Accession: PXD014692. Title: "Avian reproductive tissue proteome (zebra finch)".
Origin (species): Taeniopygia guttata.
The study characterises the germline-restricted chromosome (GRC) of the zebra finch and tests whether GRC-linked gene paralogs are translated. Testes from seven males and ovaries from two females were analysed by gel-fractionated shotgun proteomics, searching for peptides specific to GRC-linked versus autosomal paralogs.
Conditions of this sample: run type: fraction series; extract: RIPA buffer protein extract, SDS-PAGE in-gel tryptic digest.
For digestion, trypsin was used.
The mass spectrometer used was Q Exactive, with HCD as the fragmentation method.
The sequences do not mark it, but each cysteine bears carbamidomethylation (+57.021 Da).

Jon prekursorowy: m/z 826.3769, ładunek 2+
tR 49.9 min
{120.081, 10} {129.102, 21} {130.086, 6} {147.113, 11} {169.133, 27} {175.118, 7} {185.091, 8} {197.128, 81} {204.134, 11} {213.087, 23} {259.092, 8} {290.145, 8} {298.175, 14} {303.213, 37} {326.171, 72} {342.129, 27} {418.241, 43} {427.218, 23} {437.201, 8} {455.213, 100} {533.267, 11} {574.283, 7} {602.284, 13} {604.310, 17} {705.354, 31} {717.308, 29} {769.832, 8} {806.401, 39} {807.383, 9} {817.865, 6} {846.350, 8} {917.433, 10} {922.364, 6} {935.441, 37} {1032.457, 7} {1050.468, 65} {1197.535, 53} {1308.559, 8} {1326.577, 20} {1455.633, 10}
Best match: (+26)-LGEEFDETTADDRK
Probability: 90%
Mods: an acetaldehyde adduct on the N-terminus | Precursor error: +1.2 ppm | Explained intensity: 89% | Backbone bonds with an ion: 12 of 13 | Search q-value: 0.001 | Protein's organism: Taeniopygia guttata | Neutral mass: 1650.739 Da | Order not fixed by the main ion series: L1-G2
Interpreted peaks:
{120.081, 10} [imm(F)] {129.102, 21} [y1-H2O] {130.086, 6} [y1-NH3] {147.113, 11} [y1] {169.133, 27} [a2] {175.118, 7} [none] {185.091, 8} [none] {197.128, 81} [b2] {204.134, 11} [none] {213.087, 23} [none] {259.092, 8} [internal-EE] {290.145, 8} [none] {298.175, 14} [a3] {303.213, 37} [y2] {326.171, 72} [b3] {342.129, 27} [none] {418.241, 43} [y3] {427.218, 23} [a4] {437.201, 8} [b4-H2O] {455.213, 100} [b4] {533.267, 11} [y4] {574.283, 7} [a5] {602.284, 13} [b5] {604.310, 17} [y5] {705.354, 31} [y6] {717.308, 29} [b6] {769.832, 8} [none] {806.401, 39} [y7] {807.383, 9} [none] {817.865, 6} [precursor-NH3 2+] {846.350, 8} [b7] {917.433, 10} [y8-H2O] {922.364, 6} [none] {935.441, 37} [y8] {1032.457, 7} [y9-H2O] {1050.468, 65} [y9] {1197.535, 53} [y10] {1308.559, 8} [y11-H2O] {1326.577, 20} [y11] {1455.633, 10} [y12]